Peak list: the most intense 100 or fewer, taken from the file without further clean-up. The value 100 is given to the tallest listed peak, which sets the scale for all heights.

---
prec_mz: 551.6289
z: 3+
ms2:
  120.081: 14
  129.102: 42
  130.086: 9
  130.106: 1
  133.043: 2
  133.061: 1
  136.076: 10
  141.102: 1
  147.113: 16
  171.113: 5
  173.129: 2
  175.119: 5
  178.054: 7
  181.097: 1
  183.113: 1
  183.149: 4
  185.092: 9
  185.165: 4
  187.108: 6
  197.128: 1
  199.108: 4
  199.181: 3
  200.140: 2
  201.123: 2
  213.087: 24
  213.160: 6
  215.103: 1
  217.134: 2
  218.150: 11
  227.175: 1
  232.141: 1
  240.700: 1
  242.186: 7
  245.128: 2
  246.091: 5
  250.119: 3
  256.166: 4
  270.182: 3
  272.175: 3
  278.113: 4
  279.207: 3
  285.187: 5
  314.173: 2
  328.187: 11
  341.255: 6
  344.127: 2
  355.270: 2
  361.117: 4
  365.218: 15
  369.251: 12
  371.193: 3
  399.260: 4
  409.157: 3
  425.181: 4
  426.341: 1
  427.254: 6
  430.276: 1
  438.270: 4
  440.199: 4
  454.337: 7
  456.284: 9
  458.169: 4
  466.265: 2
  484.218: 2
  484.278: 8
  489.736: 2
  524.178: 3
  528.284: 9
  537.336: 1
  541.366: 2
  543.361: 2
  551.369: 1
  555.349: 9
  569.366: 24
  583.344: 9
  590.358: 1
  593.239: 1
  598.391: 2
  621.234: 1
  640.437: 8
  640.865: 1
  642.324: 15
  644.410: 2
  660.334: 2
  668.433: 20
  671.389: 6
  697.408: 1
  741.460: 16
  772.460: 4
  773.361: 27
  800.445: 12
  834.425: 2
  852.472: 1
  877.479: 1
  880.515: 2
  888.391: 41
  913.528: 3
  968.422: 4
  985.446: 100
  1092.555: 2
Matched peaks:
147.113  y1
218.150  y2
365.218  y3
183.113  y3^2
528.284  y4
642.324  y5
773.361  y6
888.391  y7
985.446  y8
242.186  b2
355.270  b3
454.337  b4
569.366  b5
285.187  b5^2
668.433  b6
880.515  b8
129.102  y1-H2O
130.086  y1-NH3
200.140  y2-H2O
201.123  y2-NH3
968.422  y8-NH3
484.218  y8-H2O^2
426.341  a4
640.437  a6
185.092  internal PD-CO
185.165  internal LV-CO
187.108  internal VD-CO
197.128  internal VP
213.087  internal PD
213.160  internal LV
215.103  internal VD
246.091  internal MN
250.119  internal NY-CO
278.113  internal NY
314.173  internal VDV
328.187  internal LVD
341.255  internal KLV
344.127  internal PDM
361.117  internal DMN
409.157  internal MNY
425.181  internal NYF
427.254  internal LVDV
456.284  internal KLVD
458.169  internal PDMN
524.178  internal DMNY
621.234  internal PDMNY
120.081  F immonium
136.076  Y immonium
130.106  y1-H2O M+1
Ranking:
- IKLVDVPDMNYFAK, 99%
Modifications: none
Molecular formula: C77H121N17O21S
Theoretical neutral mass: 1651.8644 Da
Mass error: +0.3 ppm
Intensity explained: 74%
Bond coverage: 12 of 13
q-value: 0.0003
From protein: Long-chain-fatty-acid--CoA ligase (NEMVEDRAFT_v1g239941, A7RQC0)
Taxon: Nematostella vectensis
Measured neutral mass: 1651.865 Da

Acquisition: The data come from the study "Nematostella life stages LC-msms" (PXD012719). Sample from Nematostella vectensis. Proteolysis: trypsin. These spectra were measured on Q Exactive. These are deconvoluted peaks, so an ion of higher charge, the precursor included, can appear at its 1+ m/z.